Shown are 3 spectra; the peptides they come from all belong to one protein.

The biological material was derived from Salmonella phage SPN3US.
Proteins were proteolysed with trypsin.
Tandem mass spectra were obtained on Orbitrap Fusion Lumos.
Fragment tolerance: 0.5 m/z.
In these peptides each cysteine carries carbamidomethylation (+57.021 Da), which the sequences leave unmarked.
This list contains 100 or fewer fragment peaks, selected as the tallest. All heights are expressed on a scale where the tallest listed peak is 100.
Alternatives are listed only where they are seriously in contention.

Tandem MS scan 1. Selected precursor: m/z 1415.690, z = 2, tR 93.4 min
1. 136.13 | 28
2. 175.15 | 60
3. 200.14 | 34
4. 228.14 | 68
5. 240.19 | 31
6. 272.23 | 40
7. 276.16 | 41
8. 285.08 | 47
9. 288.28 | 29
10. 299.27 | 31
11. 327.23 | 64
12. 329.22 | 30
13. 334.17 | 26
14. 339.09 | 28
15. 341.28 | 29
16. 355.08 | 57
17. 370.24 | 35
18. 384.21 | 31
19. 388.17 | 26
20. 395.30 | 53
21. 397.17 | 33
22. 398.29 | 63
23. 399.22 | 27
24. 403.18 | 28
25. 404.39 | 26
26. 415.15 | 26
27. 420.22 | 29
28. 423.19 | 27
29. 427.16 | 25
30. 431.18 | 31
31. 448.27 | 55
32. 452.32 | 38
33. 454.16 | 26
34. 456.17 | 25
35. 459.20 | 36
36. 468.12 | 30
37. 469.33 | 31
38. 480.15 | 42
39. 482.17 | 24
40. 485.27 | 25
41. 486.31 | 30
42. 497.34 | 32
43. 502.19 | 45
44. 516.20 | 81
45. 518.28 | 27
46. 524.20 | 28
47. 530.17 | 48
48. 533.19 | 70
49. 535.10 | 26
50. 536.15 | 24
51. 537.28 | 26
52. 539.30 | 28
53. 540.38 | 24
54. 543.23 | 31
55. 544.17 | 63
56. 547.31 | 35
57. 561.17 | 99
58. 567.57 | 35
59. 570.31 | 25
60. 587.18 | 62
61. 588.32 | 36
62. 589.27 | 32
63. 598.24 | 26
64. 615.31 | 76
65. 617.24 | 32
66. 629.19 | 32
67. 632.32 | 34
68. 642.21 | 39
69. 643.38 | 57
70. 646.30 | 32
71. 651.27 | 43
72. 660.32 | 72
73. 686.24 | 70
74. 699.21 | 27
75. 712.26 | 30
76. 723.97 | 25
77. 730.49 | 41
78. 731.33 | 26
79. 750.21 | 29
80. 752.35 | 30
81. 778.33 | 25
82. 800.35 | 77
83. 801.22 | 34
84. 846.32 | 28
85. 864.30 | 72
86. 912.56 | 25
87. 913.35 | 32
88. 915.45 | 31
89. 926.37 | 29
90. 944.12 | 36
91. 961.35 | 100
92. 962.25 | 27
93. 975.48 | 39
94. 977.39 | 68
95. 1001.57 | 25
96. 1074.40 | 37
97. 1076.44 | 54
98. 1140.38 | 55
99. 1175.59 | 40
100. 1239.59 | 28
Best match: YGLNLVADDIPEQYVYLNVNNTM(ox)R
Posterior probability: 0.99
Fragment annotation:
  175.15 y1
  334.17 b3
  420.22 a4
  423.19 y3
  448.27 b4
  537.28 y4
  543.23 b5-H2O
  544.17 b5-NH3
  561.17 b5
  651.27 y5
  660.32 b6
  731.33 b7
  750.21 y6
  846.32 b8
  864.30 y7
  961.35 b9
  962.25 b9 isotope
  977.39 y8
  1074.40 b10
  1140.38 y9
  1239.59 y10

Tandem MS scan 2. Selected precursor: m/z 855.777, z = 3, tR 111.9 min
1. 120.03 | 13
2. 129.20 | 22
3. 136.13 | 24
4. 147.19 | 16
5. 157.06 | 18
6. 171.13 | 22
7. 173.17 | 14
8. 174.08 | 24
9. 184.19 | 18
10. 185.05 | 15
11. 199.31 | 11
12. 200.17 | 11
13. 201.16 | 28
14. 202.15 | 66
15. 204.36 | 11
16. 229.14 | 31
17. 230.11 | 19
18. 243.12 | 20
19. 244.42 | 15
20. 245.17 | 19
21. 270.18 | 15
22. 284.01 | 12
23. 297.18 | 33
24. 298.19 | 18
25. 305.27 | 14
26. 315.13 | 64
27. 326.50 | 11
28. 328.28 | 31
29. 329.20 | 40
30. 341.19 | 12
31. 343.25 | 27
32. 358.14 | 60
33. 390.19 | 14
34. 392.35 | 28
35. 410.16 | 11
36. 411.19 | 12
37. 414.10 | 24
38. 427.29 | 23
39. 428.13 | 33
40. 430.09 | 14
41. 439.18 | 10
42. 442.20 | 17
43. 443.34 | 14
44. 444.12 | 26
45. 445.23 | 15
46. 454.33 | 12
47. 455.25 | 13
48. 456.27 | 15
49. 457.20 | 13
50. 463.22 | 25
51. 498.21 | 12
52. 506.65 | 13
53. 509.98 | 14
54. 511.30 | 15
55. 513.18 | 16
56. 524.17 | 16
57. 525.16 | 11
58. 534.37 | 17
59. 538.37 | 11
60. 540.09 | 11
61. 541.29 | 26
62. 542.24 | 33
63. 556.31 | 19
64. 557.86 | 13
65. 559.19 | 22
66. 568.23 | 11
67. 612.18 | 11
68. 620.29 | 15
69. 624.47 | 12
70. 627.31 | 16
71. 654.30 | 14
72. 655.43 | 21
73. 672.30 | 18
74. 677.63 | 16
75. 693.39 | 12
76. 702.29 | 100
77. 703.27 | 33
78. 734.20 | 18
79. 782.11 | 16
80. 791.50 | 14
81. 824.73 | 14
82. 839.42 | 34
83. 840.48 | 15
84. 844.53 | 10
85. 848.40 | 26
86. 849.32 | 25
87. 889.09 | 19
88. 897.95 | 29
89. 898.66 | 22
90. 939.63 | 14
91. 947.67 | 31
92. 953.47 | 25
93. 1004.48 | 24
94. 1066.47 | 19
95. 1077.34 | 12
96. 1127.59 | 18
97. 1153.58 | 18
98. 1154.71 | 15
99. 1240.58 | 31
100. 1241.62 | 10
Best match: NSLEDLVVNDILSSLNHPAAASTGK
Posterior probability: 0.99
Fragment annotation:
  147.19 y1
  174.08 a2
  202.15 b2
  297.18 b3-H2O
  305.27 y3
  315.13 b3
  444.12 b4
  463.22 y5
  559.19 b5
  654.30 b6-H2O or b12-H2O++
  672.30 b6
  677.63 y14++
  702.29 y8
  703.27 y8 isotope
  791.50 y16++
  839.42 y9
  840.48 y9 isotope
  848.40 y17++
  897.95 y18++
  947.67 y19++
  953.47 y10
  1004.48 y20++
  1066.47 y11
  1153.58 y12
  1154.71 y12 isotope
  1240.58 y13
  1241.62 y13 isotope

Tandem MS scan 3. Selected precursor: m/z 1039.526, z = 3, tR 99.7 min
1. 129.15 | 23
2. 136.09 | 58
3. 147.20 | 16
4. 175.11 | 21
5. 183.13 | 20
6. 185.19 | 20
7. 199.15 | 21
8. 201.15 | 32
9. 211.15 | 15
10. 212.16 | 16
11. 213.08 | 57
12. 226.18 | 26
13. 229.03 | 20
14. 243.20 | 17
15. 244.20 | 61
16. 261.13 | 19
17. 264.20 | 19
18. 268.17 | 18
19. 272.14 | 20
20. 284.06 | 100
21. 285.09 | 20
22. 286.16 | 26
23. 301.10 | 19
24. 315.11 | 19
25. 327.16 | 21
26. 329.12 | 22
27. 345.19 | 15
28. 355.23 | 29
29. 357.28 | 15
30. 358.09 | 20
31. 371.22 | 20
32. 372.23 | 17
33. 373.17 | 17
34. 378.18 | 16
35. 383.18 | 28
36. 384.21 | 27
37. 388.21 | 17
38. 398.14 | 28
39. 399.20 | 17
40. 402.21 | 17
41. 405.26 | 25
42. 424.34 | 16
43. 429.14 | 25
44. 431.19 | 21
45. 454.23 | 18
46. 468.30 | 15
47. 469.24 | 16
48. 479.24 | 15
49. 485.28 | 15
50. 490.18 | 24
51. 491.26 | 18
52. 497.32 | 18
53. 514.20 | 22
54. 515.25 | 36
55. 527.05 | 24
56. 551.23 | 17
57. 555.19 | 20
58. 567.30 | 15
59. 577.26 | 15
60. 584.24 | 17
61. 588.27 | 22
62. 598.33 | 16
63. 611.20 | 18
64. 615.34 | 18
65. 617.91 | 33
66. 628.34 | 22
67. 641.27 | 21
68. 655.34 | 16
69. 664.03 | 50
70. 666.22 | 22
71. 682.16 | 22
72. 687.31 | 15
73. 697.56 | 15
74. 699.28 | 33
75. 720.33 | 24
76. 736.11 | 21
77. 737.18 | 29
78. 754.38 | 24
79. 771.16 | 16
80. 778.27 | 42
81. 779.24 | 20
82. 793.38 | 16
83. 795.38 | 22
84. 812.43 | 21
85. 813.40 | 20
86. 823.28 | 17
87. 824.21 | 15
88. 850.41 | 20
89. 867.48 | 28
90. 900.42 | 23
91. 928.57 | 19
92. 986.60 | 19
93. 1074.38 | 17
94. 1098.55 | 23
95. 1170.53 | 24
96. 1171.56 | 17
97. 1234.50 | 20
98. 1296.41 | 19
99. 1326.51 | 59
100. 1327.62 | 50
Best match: QYLYDAINAENPDAVLPMGLDNAIIGTPK
Posterior probability: 0.99
Fragment annotation:
  129.15 y1-H2O
  136.09 immonium Y
  147.20 y1
  226.18 y2-H2O
  244.20 y2
  264.20 a2
  345.19 y3
  388.21 b3-NH3
  402.21 y4
  405.26 b3
  497.32 y5-H2O
  515.25 y5
  551.23 b4-NH3
  628.34 y6
  664.03 y13++
  699.28 y7
  754.38 b6
  850.41 b7-NH3
  867.48 b7
  928.57 y9
  1098.55 y11

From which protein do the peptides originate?
Virion structural protein (SPN3US_0142, G5DEN5).

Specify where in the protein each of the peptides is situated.
QYLYDAINAENPDAVLPMGLDNAIIGTPK (10-38), YGLNLVADDIPEQYVYLNVNNTMR (111-134), NSLEDLVVNDILSSLNHPAAASTGK (155-179).

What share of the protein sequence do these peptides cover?
Covered: 78 of 279 residues = 28%.